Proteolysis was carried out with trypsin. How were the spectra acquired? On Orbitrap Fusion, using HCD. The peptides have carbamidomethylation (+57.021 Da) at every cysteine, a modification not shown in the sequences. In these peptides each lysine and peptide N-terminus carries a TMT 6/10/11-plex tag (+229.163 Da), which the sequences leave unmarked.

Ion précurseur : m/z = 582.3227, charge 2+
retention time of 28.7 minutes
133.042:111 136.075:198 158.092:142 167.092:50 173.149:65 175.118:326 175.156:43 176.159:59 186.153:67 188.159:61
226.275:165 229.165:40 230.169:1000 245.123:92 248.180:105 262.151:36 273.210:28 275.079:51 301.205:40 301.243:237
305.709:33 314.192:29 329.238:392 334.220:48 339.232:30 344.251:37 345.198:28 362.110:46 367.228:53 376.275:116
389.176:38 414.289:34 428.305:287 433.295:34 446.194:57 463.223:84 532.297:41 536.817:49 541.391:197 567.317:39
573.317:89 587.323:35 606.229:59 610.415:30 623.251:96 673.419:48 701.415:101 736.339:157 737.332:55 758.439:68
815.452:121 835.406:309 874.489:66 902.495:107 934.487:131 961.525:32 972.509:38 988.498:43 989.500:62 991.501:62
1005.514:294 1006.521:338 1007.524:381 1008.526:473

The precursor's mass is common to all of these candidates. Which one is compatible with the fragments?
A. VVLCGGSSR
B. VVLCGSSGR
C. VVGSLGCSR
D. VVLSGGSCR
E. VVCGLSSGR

A
Count of matched b and y ions: 13 for A, 10 for B, 7 for C, 7 for D and 6 for E.

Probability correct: 99%
Explained peaks: 133.042 imm C(cam), 158.092 y(1)-NH3, 175.118 y(1), 230.169 cleaved tag, 245.123 y(2)-NH3, 262.151 y(2), 275.079 internal CGG, 301.243 a(1), 329.238 b(1), 362.110 internal CGGS, 389.176 y(4)-NH3, 428.305 b(2), 446.194 y(5)-NH3, 463.223 y(5), 541.391 b(3), 573.317 prec-H2O 2+, 606.229 y(6)-NH3, 623.251 y(6), 673.419 a(4), 701.415 b(4), 736.339 y(7), 758.439 b(5), 815.452 b(6), 835.406 y(8), 902.495 b(7)